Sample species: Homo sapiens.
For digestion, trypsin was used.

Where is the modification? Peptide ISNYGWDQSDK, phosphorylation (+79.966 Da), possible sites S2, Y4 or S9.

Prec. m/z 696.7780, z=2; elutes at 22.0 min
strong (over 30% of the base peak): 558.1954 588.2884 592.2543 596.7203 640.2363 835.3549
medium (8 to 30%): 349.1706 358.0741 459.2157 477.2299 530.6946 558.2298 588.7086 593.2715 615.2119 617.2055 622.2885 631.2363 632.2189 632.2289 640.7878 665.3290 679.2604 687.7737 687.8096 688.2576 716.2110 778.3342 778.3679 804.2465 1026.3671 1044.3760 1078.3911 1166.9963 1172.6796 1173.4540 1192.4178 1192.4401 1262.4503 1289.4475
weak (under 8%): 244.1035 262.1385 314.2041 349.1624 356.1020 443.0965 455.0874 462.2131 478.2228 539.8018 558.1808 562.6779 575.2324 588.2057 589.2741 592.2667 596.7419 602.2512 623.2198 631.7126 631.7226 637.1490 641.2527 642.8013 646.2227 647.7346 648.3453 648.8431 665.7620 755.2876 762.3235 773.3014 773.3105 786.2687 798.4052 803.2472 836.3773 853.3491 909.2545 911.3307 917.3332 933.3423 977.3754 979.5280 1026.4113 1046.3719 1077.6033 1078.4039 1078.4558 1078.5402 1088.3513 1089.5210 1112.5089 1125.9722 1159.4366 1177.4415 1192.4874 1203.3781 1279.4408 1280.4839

It is Y4, and not S2, that fits y9(2+) at 596.7203, y8 at 1078.3911 and y9 at 1192.4401. Take b4 at 558.1954, y5 at 592.2543 and y7 at 835.3549: this evidence fits Y4 and not S9. The modification sits at Y4, so the peptide is ISNY(+79.97)GWDQSDK.

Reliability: very high, 99%
Interpreted peaks: 262.1385 y2 | 349.1706 y3 | 459.2157 y4-18 | 477.2299 y4 | 530.6946 y8-18(2+) | 558.1954 b4 | 575.2324 y5-17 | 588.2057 y9-17(2+) | 592.2543 y5 | 596.7203 y9(2+) | 615.2119 b5 | 631.2363 y10-18(2+) | 631.7226 y10-17(2+) | 632.2189 y10-17(2+)+i | 632.2289 y10-17(2+)+i | 640.2363 y10(2+) | 687.7737 precursor-18(2+) | 688.2576 precursor-17(2+) | 778.3342 y6 | 835.3549 y7 | 1026.3671 b8-18 | 1044.3760 b8 | 1078.3911 y8 | 1192.4401 y9 | 1262.4503 y10-17 | 1279.4408 y10